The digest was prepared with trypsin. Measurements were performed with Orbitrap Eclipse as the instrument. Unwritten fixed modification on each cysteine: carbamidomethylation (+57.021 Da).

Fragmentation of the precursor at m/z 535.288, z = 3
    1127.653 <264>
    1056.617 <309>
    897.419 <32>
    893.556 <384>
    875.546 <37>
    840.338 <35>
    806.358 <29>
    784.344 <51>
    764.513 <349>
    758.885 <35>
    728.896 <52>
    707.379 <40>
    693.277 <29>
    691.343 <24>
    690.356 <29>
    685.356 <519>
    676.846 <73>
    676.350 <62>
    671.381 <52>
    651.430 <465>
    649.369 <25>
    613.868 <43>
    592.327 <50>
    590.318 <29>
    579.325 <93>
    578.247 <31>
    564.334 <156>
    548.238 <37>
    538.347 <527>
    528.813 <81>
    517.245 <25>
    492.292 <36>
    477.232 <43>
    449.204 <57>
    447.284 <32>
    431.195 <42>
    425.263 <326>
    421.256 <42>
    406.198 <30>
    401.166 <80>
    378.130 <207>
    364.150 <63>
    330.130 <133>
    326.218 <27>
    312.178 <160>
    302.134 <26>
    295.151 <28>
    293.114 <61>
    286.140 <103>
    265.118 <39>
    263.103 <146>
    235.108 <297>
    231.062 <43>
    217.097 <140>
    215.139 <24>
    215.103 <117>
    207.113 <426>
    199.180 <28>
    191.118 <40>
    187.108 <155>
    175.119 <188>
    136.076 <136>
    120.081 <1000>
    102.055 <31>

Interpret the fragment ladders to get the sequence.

For precursor m/z 535.288 and charge 3+: neutral mass 1602.842 Da.

y series, read from the C-terminus, beginning at water plus a proton (19.018):
y1 175.119: +156.101 = R
y2 312.178: +137.059 = H
y3 425.263: +113.085 = L/I
y4 538.347: +113.084 = L/I
y5 651.430: +113.083 = L/I
y6 764.513: +113.083 = L/I
y7 893.556: +129.043 = E
y8 1056.617: +163.061 = Y
y9 1127.653: +71.036 = A
Step from the last y ion to MH+: 476.20 = a gap, not read here

Take a proton (1.007) as the start and read the b series from the N-terminus:
b2 263.103: +262.096 = a gap that may be D + F, or M + M (this step gives no order)
b3 378.130: +115.027 = D
b5 548.238: +170.108 = a gap that may be A + V, or G + L/I (this step gives no order)
b7 840.338: +292.100 = a gap that may be E + Y (this step gives no order)

Between the cleavages of b 378.130 and y 1127.653, by the precursor mass: 99.07 = V

That gives (262.096 Da)DVAYELLLLHR; these steps do not settle the rest. L stands for leucine or isoleucine, which have the same mass.

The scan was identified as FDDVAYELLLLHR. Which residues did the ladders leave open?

262.096 Da is FD, whose residues add up to 262.095.
Peptide mass: 1602.841 Da (calculated).

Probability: 99%
Identified fragments:
120.081: imm(F)
538.347: y4
651.430: y5
893.556: y7
764.513: y6
425.263: y3
1056.617: y8
235.108: a2
1127.653: y9
378.130: b3
175.119: y1
312.178: y2
564.334: y9(2+)
187.108: int DV-CO
263.103: b2
136.076: imm(Y)
330.130: int DDV
215.103: int DV
286.140: int DVA
528.813: y8(2+)
401.166: int DDVA
364.150: int AYE
293.114: int YE
449.204: int DVAY
728.896: y12(2+)
671.381: y11(2+)
231.062: int DD
477.232: int AYEL
613.868: y10(2+)
265.118: int YE-CO
875.546: y7-H2O
548.238: b5
840.338: b7
447.284: y7(2+)
102.055: imm(E)
406.198: int YEL
295.151: y2-NH3
326.218: y5(2+)